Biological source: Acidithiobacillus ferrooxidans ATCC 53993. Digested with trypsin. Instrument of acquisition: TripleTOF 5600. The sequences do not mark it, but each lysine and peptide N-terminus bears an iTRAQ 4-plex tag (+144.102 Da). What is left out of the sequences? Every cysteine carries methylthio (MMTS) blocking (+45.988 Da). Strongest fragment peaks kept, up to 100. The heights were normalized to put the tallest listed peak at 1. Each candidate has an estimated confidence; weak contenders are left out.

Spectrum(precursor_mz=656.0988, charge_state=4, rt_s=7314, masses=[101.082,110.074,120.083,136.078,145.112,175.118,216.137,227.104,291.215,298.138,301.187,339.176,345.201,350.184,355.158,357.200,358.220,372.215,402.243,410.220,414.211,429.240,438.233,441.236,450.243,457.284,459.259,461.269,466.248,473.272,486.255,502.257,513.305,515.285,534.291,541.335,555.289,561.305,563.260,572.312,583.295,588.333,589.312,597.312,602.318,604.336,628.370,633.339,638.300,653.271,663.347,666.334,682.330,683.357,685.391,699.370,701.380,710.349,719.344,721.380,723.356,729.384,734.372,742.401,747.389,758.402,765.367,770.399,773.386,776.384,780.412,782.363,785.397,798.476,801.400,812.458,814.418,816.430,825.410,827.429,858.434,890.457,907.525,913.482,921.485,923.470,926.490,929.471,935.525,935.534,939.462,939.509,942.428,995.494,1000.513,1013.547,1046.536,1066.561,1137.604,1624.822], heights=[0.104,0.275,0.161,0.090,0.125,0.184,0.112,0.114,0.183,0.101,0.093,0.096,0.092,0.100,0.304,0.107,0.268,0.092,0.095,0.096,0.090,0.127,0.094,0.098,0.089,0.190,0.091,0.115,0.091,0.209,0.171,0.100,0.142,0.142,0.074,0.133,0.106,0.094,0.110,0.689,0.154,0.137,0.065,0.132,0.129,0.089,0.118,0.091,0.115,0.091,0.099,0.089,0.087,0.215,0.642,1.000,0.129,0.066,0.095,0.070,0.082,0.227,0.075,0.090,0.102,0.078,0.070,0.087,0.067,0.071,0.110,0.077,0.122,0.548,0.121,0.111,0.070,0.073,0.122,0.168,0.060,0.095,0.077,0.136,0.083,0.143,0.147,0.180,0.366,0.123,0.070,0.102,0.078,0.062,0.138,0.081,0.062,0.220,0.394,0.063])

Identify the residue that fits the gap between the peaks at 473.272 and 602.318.
Observed difference: 129.046. Matching residue: glutamate (E). Residue mass: 129.043.

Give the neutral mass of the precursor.
The neutral mass is 2620.366 Da, from (m/z − 1.00728) × 4.

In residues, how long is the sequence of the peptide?
24 amino acid residues.

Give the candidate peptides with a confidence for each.
#1 AAAVDIIHMAPMQGASTIPEQVAR | 99%

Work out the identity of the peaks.
y6 699.370
b5 572.312
b6 685.391
b7 798.476
b10 1137.604
int. PEQ 355.158
immonium H 110.074
b3 358.220
b9 1066.561
b12²⁺ 683.357
y4 473.272
b4 457.284
y1 175.118
y9 1000.513
y5 602.318
b8 935.534
y7 812.458
b13²⁺ 747.389
y6²⁺ 350.184
b8-H2O²⁺ 459.259
y14-NH3²⁺ 734.372